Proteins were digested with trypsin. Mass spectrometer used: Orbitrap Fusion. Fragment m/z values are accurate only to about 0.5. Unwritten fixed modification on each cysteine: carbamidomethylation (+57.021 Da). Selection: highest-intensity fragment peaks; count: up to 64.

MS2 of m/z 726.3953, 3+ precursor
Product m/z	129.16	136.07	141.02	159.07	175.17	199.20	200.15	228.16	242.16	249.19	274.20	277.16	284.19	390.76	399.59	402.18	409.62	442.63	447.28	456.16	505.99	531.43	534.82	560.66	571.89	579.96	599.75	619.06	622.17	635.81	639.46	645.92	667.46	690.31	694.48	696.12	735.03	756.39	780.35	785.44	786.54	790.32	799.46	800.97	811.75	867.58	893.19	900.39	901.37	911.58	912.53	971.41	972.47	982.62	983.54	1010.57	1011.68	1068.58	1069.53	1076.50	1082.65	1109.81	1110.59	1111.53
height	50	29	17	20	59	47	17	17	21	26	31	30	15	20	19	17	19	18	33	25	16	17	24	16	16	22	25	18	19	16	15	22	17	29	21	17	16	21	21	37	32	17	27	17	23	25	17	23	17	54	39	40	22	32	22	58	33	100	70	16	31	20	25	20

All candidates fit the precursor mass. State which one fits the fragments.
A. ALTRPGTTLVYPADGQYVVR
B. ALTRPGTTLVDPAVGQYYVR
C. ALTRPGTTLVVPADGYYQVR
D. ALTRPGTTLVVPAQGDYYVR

C fits best. Tally of matched b and y ions: 10 for A, 10 for B, 17 for C and 15 for D.

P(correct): 0.99
What each peak is:
imm. Y	136.07
y1+	175.17
y2+	274.20
y3+	402.18
b10++	505.99
y9++	534.82
b13++	639.46
y12++	690.31
y6+	785.44
y7+	900.39
b9+	911.58
b9+ isotope	912.53
y8+	971.41
y8+ isotope	972.47
b10+	1010.57
b10+ isotope	1011.68
y9+	1068.58
y9+ isotope	1069.53
b11+	1109.81